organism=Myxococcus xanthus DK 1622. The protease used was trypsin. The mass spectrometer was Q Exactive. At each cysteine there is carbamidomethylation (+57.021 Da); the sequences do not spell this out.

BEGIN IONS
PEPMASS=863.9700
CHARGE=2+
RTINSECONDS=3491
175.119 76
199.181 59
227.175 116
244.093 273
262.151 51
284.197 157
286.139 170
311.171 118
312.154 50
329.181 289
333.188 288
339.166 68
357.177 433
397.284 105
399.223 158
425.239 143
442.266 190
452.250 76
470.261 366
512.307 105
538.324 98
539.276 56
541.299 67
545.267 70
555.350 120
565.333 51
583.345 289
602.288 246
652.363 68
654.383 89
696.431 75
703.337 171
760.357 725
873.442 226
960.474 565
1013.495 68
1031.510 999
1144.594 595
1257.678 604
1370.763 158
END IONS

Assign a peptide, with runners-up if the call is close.
ADGLILIASLGTGPDASR
ID confidence: 99%

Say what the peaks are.
175.119  y1
262.151  y2
333.188  y3
545.267  y5
602.288  y6
703.337  y7
760.357  y8
873.442  y9
960.474  y10
1031.510  y11
1144.594  y12
1257.678  y13
1370.763  y14
244.093  b3
357.177  b4
470.261  b5
583.345  b6
696.431  b7
1013.495  y11-H2O
339.166  b4-H2O
452.250  b5-H2O
565.333  b6-H2O
329.181  a4
442.266  a5
555.350  a6
199.181  int(LI-CO)
227.175  int(LI)
284.197  int(GLI)
286.139  int(DGL)
397.284  int(GLIL)
399.223  int(DGLI)

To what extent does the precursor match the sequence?
Error -0.4 ppm vs. calculated m/z 863.9703.

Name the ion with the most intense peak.
It is y11 at m/z 1031.510: the last 11 residues (ASLGTGPDASR), charge 1+.